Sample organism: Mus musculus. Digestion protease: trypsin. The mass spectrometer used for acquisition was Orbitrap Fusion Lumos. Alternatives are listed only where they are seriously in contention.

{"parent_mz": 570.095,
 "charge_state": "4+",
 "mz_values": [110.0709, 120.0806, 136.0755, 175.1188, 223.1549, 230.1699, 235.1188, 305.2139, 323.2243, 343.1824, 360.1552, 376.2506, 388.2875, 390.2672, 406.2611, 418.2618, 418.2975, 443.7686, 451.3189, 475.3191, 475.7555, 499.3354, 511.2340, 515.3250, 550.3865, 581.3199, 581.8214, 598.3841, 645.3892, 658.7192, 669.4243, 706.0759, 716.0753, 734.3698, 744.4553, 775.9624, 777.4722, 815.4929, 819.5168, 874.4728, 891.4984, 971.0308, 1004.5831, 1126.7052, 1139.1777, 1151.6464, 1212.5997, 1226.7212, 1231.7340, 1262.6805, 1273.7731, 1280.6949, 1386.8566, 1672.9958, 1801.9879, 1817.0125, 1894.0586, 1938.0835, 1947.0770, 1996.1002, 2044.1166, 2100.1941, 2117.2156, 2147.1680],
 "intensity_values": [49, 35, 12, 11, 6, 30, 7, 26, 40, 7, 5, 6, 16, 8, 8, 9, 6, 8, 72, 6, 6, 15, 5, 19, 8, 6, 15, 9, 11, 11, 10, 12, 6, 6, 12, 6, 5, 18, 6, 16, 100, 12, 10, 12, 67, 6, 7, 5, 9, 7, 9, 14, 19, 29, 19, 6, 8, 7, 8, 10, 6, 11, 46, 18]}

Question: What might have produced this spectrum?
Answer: [TMTpro]-RAPFDLFENK[TMTpro]K[TMTpro], very strong, 99%

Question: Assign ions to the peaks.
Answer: 120.0806 = Imm-F | 305.2139 = whole tag | 360.1552 = int(PFD) | 451.3189 = y(1) | 499.3354 = y(3) 2+ | 515.3250 = b(2)-NH3 | 874.4728 = b(5)-NH3 | 891.4984 = b(5) | 1004.5831 = b(6) | 1126.7052 = y(4) | 1139.1777 = parent 2+ | 1151.6464 = b(7) | 1262.6805 = b(8)-H2O | 1273.7731 = y(5) | 1280.6949 = b(8) | 1386.8566 = y(6)

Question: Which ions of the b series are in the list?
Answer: b5, b6, b7 and b8.

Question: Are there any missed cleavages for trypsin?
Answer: 2: after R1 and K10.